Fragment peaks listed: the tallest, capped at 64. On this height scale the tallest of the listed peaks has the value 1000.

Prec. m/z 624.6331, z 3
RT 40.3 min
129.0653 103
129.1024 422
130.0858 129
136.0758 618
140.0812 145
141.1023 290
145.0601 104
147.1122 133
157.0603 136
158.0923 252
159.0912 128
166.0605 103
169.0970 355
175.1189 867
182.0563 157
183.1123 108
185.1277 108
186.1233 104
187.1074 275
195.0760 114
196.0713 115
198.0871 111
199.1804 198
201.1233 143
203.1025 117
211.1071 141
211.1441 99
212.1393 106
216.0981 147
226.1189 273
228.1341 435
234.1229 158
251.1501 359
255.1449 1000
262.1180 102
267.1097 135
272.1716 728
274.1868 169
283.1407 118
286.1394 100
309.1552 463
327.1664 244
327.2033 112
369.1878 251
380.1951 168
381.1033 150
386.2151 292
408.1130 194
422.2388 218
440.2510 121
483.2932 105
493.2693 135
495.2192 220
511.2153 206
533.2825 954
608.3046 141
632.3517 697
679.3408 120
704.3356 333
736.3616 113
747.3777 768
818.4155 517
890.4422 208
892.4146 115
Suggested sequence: unassigned
Precursor neutral mass: 1870.877 Da

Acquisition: Peptides were generated by digestion with trypsin. Note that fragmentation was by HCD.